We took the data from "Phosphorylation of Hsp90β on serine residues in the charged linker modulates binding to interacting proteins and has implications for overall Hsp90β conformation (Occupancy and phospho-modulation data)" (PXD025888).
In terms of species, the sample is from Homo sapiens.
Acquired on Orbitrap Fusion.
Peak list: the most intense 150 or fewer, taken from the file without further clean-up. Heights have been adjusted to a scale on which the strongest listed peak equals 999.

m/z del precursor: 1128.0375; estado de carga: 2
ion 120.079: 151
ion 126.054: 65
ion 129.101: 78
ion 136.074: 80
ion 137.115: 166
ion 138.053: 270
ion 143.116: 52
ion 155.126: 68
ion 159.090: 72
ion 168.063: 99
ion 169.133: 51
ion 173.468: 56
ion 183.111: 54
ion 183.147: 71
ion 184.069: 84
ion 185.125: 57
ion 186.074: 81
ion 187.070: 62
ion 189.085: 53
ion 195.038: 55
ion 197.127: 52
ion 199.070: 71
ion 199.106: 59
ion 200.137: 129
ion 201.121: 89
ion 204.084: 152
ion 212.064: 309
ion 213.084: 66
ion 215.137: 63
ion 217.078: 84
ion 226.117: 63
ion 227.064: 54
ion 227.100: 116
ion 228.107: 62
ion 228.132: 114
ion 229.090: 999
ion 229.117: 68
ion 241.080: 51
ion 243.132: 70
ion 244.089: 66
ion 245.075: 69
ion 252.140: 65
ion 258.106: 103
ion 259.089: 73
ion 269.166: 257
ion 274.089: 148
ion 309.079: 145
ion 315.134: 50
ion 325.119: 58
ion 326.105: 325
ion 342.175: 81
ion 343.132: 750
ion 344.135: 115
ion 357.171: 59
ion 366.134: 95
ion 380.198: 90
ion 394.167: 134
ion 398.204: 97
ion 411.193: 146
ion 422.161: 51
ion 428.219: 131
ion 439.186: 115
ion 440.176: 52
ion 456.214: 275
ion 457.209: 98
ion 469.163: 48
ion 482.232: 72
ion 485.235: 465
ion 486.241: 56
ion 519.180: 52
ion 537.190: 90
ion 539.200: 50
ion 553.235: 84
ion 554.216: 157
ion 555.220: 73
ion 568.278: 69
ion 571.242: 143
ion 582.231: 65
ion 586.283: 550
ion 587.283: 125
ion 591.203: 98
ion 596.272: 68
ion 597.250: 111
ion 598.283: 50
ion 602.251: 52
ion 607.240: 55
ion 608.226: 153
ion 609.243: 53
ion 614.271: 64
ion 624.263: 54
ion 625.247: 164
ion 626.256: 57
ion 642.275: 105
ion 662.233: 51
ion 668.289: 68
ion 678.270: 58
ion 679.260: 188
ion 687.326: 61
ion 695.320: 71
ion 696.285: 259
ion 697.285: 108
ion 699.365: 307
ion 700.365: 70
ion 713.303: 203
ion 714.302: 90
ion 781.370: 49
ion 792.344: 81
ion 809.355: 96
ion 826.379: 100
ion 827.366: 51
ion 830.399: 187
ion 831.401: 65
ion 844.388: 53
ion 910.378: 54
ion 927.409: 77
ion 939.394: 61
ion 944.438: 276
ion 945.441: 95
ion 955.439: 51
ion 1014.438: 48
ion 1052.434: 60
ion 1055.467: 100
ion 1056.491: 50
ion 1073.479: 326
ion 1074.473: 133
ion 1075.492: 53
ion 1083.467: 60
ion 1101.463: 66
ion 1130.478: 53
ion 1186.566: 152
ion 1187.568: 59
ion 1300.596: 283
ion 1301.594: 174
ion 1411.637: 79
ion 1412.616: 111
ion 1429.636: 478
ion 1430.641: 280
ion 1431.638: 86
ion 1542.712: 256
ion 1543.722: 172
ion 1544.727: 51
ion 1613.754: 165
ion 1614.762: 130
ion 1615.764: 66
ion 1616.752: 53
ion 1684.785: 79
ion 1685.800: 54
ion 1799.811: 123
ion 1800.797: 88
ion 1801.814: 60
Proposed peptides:
1. NNNIDAAIENIENMLTSENK[Label:13C(6)15N(2)] (high)
Mods: a heavy SILAC label on K20
Monoisotopic mass: 2254.0627 Da
Precursor error: -1.0 ppm
Matched intensity: 72%
Backbone bonds with an ion: 18 of 19
Organism: Homo sapiens
Neutral mass: 2254.060 Da
Peak labels:
mz,ion
155.13,y1
269.17,y2
398.20,y3
485.24,y4
586.28,y5
699.37,y6
830.40,y7
944.44,y8
1073.48,y9
1186.57,y10
1300.60,y11
1429.64,y12
1542.71,y13
1613.75,y14
1684.79,y15
1799.81,y16
229.09,b2
343.13,b3
456.21,b4
571.24,b5
642.28,b6
713.30,b7
826.38,b8
955.44,b9
137.12,y1-H2O
252.14,y2-NH3
380.20,y3-H2O
568.28,y5-H2O
927.41,y8-NH3
1055.47,y9-H2O
1411.64,y12-H2O
1412.62,y12-NH3
212.06,b2-NH3
325.12,b3-H2O
326.11,b3-NH3
439.19,b4-NH3
553.24,b5-H2O
554.22,b5-NH3
624.26,b6-H2O
625.25,b6-NH3
696.29,b7-NH3
809.36,b8-NH3
1052.43,b10-NH3
315.13,a3
428.22,a4
614.27,a6
185.13,int(AI)
187.07,int(DA)
189.09,int(TS)
197.13,int(LT-H2O)
199.07,int(SE-H2O)
200.14,int(NI-CO)
201.12,int(ID-CO)
215.14,int(LT)
217.08,int(SE)
228.13,int(NI)
229.12,int(ID)
243.13,int(IE)
244.09,int(EN)
258.11,int(DAA)
342.18,int(NNI)
357.17,int(IEN)
344.14,b3 13C
457.21,b4 13C
486.24,y4 13C
555.22,b5-NH3 13C
587.28,y5 13C
626.26,b6-NH3 13C
697.29,b7-NH3 13C
700.37,y6 13C
714.30,b7 13C
831.40,y7 13C
945.44,y8 13C
1074.47,y9 13C
1075.49,y9 13C2
1187.57,y10 13C
1301.59,y11 13C
1430.64,y12 13C
1431.64,y12 13C2
1543.72,y13 13C
1544.73,y13 13C2
1614.76,y14 13C
1615.76,y14 13C2
1616.75,y14 13C3
1685.80,y15 13C
1800.80,y16 13C
1801.81,y16 13C2